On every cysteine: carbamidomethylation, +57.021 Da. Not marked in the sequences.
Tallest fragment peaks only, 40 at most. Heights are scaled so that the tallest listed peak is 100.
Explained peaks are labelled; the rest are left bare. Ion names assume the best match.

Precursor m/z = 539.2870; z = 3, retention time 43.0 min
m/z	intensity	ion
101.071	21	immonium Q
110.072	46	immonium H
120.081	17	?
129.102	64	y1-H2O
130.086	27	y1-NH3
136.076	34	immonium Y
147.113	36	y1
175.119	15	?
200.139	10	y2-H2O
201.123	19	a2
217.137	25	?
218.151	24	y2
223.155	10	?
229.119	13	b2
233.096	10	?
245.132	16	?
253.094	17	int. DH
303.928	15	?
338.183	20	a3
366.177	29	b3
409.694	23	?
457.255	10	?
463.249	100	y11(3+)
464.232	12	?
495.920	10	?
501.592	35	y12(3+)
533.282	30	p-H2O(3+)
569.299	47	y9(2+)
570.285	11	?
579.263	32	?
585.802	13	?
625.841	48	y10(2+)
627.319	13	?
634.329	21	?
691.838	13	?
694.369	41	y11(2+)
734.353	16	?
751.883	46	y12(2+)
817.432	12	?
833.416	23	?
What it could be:
- IDHIYREETLQAK (0.99)
Calculated mass: 1614.8366 Da
Explained intensity: 69%
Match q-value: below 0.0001
Organism: Mus musculus
Order not shown by the fragments: Y5-Q11

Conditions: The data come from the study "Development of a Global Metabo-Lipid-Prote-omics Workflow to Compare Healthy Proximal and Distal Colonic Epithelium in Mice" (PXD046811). Biological source: Mus musculus. Conditions of this sample: genotype: wild type; health: healthy. Proteolysis was carried out with trypsin. Run on Q Exactive HF-X, fragmented with HCD.